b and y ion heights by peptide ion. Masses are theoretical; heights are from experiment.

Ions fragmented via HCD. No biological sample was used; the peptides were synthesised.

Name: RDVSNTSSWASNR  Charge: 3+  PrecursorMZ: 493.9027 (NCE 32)
175.119	9	y1
272.135	9	b2
289.162	4	y2
317.159	3	y5^2+
337.167	6	b6^2+
371.204	13	b3
376.194	38	y3
447.231	100	y4
458.236	16	b4
572.279	48	b5
633.310	53	y5
673.326	20	b6
720.342	62	y6
760.358	12	b7
807.374	18	y7
847.390	22	b8

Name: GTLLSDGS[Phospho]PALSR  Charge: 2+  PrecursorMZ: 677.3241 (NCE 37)
159.076	11	b2
175.119	24	y1
262.151	27	y2
272.160	17	b3
375.235	8	y3
446.272	5	y4
543.325	100	y5
767.345	13	y7
882.372	12	y8
969.404	31	y9
1082.488	8	y10

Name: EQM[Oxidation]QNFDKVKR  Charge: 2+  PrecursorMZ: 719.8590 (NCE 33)
175.119	96	y1
258.108	42	b2
303.214	52	y2
402.282	33	y3
405.144	12	b3
453.761	6	y7^2+
517.791	8	y8^2+
530.377	100	y4
591.308	62	y9^2+
645.404	42	y5
655.338	12	y10^2+
792.473	58	y6
906.516	88	y7
1034.574	58	y8
1136.504	6	b9
1181.609	29	y9
1264.599	6	b10

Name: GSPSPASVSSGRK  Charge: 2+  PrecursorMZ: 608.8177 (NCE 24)
329.146	9	b4
444.749	24	y9^2+
447.267	2	y4
497.235	2	b6
534.299	5	y5
536.791	100	y11^2+
580.307	3	y12^2+
633.368	3	y6
683.336	2	b8
720.400	4	y7
791.437	2	y8
888.490	26	y9
975.522	5	y10
1072.575	2	y11

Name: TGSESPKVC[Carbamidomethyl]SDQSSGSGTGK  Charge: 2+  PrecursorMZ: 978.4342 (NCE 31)
204.134	18	y2
305.182	36	y3
362.203	28	y4
449.235	25	y5
462.183	20	b5
506.257	43	y6
593.289	35	y7
680.321	20	y8
687.331	22	b7
747.846	100	y15^2+
786.399	45	b8
791.362	80	y16^2+
808.380	30	y9
946.430	16	b9
1010.439	20	y11
1148.489	30	b11
1170.469	70	y12
1269.538	37	y13
1494.685	51	y15

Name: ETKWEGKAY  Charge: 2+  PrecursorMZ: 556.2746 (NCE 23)
182.081	36	y1
231.098	12	b2
253.118	62	y2
359.193	12	b3
430.219	16	b7^2+
438.235	39	y4
441.229	64	y7^2+
465.738	80	b8^2+
491.753	100	y8^2+
545.272	12	b4
567.277	33	y5
674.314	19	b5
753.357	77	y6
859.431	46	b7
881.452	24	y7
930.468	17	b8

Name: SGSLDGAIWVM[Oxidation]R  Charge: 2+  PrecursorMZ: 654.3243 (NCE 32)
145.061	20	b2
175.119	34	y1
232.093	72	b3
322.154	20	y2
345.177	5	b4
421.223	31	y3
460.204	12	b5
517.225	2	b6
588.262	10	b7
607.302	94	y4
720.386	64	y5
791.423	20	y6
848.445	84	y7
887.426	2	b9
963.472	100	y8
1076.556	11	y9

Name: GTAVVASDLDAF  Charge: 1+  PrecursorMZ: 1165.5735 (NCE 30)
159.076	3	b2
166.086	3	y1
230.114	22	b3
329.182	100	b4
428.250	43	b5
465.234	3	y4
499.287	28	b6
586.320	9	b7
701.346	15	b8
738.330	4	y7
814.430	6	b9
837.399	4	y8
929.457	5	b10

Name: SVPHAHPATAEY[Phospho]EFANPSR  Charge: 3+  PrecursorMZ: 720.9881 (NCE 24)
187.108	16	b2
359.204	20	y3
399.206	2	b8^2+
473.247	18	y4
544.284	15	y5
549.770	9	b11^2+
596.737	2	y9^2+
629.315	7	b6
632.256	4	y10^2+
671.285	13	b12^2+
691.352	11	y6
735.806	22	b13^2+
766.825	24	y13^2+
809.340	15	b14^2+
820.395	11	y7
835.354	2	y14^2+
844.859	9	b15^2+
870.872	7	y15^2+
901.880	13	b16^2+
939.402	7	y16^2+
969.490	2	b10
987.928	100	y17^2+
1063.424	9	y8
1192.467	4	y9